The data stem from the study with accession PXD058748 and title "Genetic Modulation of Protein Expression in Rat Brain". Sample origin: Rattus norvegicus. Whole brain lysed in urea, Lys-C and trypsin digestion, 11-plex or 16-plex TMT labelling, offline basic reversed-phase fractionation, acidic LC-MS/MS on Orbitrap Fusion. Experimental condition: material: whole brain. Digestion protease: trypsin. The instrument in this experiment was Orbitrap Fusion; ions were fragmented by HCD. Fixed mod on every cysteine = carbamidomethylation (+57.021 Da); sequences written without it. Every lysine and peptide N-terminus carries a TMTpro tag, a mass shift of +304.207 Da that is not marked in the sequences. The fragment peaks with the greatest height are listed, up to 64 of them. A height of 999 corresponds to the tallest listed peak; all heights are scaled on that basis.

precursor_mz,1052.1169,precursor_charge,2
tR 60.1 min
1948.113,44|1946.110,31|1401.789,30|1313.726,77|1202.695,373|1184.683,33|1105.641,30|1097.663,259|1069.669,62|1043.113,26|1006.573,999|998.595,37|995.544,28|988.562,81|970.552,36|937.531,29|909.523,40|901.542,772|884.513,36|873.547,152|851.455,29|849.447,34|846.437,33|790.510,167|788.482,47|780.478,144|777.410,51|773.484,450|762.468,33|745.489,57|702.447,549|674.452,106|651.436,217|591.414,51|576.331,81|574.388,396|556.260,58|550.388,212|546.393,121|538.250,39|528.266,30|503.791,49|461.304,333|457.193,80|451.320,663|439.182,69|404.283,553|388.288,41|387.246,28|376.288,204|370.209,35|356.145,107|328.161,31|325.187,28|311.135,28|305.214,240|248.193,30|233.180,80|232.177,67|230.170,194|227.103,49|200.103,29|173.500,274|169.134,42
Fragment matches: 451.32 = y1, 550.39 = y2, 651.44 = y3, 780.48 = y4, 909.52 = y5, 1006.57 = y6, 1105.64 = y7, 1202.70 = y8, 1401.79 = y10, 404.28 = b1, 461.30 = b2, 574.39 = b3, 702.45 = b4, 773.48 = b5, 901.54 = b6, 998.60 = b7, 1097.66 = b8, 762.47 = y4-H2O, 988.56 = y6-H2O, 1184.68 = y8-H2O, 1313.73 = y9-NH3, 884.51 = b6-NH3, 376.29 = a1, 546.39 = a3, 674.45 = a4, 745.49 = a5, 873.55 = a6, 1069.67 = a8, 1043.11 = precursor-H2O(2+), 200.10 = QA internal, 227.10 = PE internal, 325.19 = QPV internal, 328.16 = QAQ internal, 356.15 = PEE internal, 370.21 = GLQA internal, 457.19 = PEET internal, 556.26 = PEETV internal, 305.21 = tag ion
Top hit: VGLQAQPVPEETVK, 99%
Backbone bonds with an ion: 13 of 13
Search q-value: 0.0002